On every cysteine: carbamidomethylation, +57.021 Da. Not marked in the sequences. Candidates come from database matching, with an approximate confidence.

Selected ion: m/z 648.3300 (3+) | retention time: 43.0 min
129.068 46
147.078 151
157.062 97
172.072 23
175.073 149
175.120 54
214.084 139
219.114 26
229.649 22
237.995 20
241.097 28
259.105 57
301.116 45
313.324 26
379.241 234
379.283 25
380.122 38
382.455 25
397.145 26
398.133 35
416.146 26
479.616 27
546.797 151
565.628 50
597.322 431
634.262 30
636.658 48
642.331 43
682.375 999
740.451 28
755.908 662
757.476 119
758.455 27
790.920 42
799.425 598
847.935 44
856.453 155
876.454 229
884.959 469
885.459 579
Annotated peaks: 147.078 = a2+, 157.062 = b2-H2O+, 172.072 = GN internal, 175.073 = b2+, 175.120 = y1+, 214.084 = b3-H2O+, 219.114 = FA internal, 241.097 = SGN-H2O internal, 259.105 = SGN internal, 379.241 = y6++, 416.146 = b5-NH3+, 546.797 = y9++, 597.322 = y10++, 642.331 = parent-H2O+++, 682.375 = y12++, 740.451 = y6-NH3+, 755.908 = y13++, 757.476 = y6+, 790.920 = y14-NH3++, 799.425 = y14++, 847.935 = y15-NH3++, 856.453 = y15++, 876.454 = y16-NH3++, 884.959 = y16++, 885.459 = y16++ M+1
Match: SSGNSFAVTGYDLAEIRR [99%]
Mods: none
Chemical formula: C83H131N25O29
Calculated mass: 1941.9545 Da
Precursor mass error: +7.1 ppm
Share of listed intensity explained: 92%
Taxon: Homo sapiens
Order not fixed by the main ion series: A7-V8, G10-D12, L13-R17

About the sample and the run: The analysed material came from Homo sapiens. Peptide fragmentation: HCD.